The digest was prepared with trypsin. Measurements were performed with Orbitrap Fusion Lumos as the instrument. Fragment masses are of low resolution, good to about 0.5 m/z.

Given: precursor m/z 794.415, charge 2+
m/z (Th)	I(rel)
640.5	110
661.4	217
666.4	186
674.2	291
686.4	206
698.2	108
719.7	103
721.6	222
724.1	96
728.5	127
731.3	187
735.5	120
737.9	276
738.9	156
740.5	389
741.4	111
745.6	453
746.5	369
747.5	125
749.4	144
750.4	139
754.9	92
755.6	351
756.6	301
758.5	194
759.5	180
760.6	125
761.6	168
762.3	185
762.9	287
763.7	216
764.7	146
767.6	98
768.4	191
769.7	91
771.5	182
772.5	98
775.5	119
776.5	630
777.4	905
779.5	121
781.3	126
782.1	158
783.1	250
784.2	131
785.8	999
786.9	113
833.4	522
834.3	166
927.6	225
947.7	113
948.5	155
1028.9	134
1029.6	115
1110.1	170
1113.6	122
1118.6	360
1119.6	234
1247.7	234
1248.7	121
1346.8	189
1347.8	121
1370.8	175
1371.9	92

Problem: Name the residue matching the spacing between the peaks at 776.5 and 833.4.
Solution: The two peaks differ by 56.9; this matches glycine (G), residue mass 57.0.

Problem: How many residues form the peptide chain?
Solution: Its length is 15 residues.

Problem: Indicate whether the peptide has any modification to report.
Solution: No, there is none to report.

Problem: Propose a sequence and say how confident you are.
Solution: LKVEGLDGDGEKEAK (near certain, 99%)

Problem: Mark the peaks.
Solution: y6+ at 661.4, y7+ at 776.5, y8+ at 833.4, y9+ at 948.5, y11+ at 1118.6, y12+ at 1247.7, y13+ at 1346.8, y13++ at 674.2, b6+ at 640.5, b7+ at 755.6, b9+ at 927.6, b11+ at 1113.6, b13+ at 1370.8, y7-H2O+ at 758.5, parent-H2O++ at 785.8, y8+ M+1 at 834.3, y11+ M+1 at 1119.6, y12+ M+1 at 1248.7, y13+ M+1 at 1347.8, b13+ M+1 at 1371.9

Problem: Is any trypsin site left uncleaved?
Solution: 2, after K2 and K12.

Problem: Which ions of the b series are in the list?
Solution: b6, b7, b9, b11 and b13.

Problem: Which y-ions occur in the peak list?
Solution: y6, y7, y8, y9, y11, y12 and y13.